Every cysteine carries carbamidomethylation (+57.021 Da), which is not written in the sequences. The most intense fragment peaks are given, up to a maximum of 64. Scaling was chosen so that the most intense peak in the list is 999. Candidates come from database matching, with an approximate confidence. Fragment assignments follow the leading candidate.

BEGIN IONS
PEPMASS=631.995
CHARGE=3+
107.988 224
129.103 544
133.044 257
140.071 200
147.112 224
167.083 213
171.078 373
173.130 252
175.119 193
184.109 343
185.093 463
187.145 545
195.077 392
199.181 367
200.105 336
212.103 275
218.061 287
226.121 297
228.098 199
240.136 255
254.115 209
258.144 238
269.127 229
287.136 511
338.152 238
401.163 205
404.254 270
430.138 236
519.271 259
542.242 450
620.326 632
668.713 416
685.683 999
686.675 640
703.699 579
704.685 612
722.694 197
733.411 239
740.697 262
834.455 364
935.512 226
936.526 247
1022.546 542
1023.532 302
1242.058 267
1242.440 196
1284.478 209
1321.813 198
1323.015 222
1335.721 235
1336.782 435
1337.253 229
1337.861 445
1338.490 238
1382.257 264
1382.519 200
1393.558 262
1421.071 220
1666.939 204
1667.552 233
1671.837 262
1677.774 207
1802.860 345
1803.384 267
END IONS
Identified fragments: y1 +K (147.112) | y3 +KE (404.254) | y4 +D (519.271) | y5 +T (620.326) | y6 +I (733.411) | y7 +T (834.455) | y8 +T (935.512) | y9 +S (1022.546) | b3 +QTG (287.136) | y1-18 (129.103) | y2-18 (258.144) | b2-18 (212.103) | b3-18 (269.127) | b4-17 (430.138) | b5-18 (542.242) | imm. C(cam) (133.044)
Potential peptides:
  QTGCLLAQSTTITDKEK 0.99
Share of listed intensity explained: 27%
Bonds covered: 9 of 16
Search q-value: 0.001
Measured neutral mass: 1892.963 Da
Residues the ladder does not order: Q1-G3, C4-Q8, K15-E16

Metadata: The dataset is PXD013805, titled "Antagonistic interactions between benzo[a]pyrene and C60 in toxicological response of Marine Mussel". Derived from Mytilus galloprovincialis. Marine mussels were exposed for 3 days to benzo[a]pyrene, fullerene (nC60) or mixtures of benzo[a]pyrene with 1 mg/L nC60, against a DMSO vehicle control, to study the interaction of the two contaminants. Label-free shotgun proteomics of digestive gland tissue (3 pooled mussels per replicate) was used alongside DNA damage biomarkers and chemical uptake measurements. Sample details: material: digestive gland. Peptides were generated by digestion with trypsin. Instrument of acquisition: LTQ Orbitrap Velos.